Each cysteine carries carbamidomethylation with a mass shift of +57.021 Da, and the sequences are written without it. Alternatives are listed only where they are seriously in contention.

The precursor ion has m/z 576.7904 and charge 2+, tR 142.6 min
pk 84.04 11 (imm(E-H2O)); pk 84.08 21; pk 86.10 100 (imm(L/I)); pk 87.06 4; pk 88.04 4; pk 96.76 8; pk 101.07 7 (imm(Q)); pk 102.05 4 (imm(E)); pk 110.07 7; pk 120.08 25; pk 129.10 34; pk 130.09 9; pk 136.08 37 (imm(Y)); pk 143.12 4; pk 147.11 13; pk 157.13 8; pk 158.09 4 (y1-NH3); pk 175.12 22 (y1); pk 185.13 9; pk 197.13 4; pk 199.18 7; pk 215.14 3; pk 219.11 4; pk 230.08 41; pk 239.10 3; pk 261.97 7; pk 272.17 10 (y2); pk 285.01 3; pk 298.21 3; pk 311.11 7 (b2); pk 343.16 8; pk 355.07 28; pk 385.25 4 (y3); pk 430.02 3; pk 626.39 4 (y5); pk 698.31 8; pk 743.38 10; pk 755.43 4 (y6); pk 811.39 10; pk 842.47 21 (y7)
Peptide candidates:
1) YM(+15.99)SELQLPR [almost certain, 99%]
Bonds covered: 6 of 8
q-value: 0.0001
From protein: Phosphomannomutase (TRIADDRAFT_52968, B3RMY2)
Residues: 105-113
Precursor neutral mass: 1151.566 Da
Residues the ladder does not order: Y1-M2, L5-Q6

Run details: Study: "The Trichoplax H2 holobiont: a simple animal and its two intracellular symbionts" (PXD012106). The sample was sourced from Trichoplax sp. H2. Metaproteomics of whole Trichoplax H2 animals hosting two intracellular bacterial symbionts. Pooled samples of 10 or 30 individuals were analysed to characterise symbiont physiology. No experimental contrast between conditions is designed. Sample conditions: material: whole animals. Proteolytic enzyme: trypsin. Fragmentation: HCD; instrument: Q Exactive.